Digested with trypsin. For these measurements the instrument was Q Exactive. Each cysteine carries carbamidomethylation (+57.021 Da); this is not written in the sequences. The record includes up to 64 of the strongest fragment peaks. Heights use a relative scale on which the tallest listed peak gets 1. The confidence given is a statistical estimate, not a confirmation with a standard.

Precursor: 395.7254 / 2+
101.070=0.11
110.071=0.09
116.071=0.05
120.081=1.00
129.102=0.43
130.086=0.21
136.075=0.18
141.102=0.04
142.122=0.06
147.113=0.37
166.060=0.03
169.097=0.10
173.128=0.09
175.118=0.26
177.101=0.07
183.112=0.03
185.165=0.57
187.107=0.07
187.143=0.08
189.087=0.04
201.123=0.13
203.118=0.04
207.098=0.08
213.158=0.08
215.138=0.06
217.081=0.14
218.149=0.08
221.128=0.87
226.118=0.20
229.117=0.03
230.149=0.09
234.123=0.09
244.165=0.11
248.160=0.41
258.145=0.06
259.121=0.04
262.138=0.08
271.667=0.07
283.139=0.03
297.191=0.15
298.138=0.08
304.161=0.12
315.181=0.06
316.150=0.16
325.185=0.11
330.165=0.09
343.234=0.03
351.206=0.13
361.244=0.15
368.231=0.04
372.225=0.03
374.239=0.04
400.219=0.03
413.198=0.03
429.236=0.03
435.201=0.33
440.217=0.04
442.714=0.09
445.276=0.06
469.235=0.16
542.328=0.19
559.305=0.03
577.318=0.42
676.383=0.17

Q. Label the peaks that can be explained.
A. Imm-F 120.081, y(1)-H2O 129.102, y(1)-NH3 130.086, y(1) 147.113, y(2)-NH3 201.123, y(2) 218.149, a(2) 221.128, internal PAG 226.118, y(6)²⁺ 271.667, internal PAGV 325.185, y(4) 374.239, y(5) 445.276, y(6) 542.328

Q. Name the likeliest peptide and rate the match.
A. TFPAGVAK
Conf.: near certain

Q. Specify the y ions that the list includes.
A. y1, y2, y4, y5 and y6.

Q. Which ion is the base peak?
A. The peak at m/z 120.081 comes from Imm-F, that is, the immonium ion of phenylalanine.

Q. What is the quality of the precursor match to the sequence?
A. That is an error of -2.8 ppm, since the calculated m/z is 395.7265.